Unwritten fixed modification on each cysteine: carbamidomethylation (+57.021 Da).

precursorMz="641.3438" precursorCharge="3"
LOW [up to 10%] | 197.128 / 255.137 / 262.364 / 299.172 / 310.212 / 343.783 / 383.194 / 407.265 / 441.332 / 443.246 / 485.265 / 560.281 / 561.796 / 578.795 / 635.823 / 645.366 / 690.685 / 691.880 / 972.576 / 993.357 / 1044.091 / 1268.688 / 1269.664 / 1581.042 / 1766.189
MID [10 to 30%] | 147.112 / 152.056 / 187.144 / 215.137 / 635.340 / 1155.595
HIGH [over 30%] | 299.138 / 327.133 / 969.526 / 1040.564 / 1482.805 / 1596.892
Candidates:
* YYITIIDAPGHRDFIK (high, 99%)
Mods: none
Error: -0.1 ppm
Intensity explained: 78%
Bonds covered: 7 of 15
Protein match: Elongation factor 1-alpha (eef-1A.1, P53013)
Location: 85-100
Observed mass: 1921.010 Da
Fragment assignments:
147.11 y1
407.27 y3
969.53 y8
485.27 y8 2+
1040.56 y9
1155.60 y10
1482.81 y13
327.13 b2
299.14 a2
635.34 p-H2O 3+
187.14 int(IT-CO)
197.13 int(IT-H2O)
215.14 int(IT)
443.25 int(TIID)

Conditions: This sample is of Caenorhabditis elegans origin. Whole-worm lysate pulldown with biotinylated modified RNA baits; TCEP reduction, iodoacetamide alkylation, Lys-C/trypsin digestion, C18 desalting; nano RP-LC (50 cm EASY-Spray C18, 4 h gradient) on Q Exactive, DDA top-15 HCD; MaxQuant, iBAQ. Conditions of this sample: material: whole worm lysate, RNA bait pulldown; time: gravid adult; medium: NGM plates with E. coli HB101. Proteins were digested with trypsin. Measurements were performed with Q Exactive as the instrument. Fragment peaks have been charge-reduced to 1+ wherever their charge could be determined.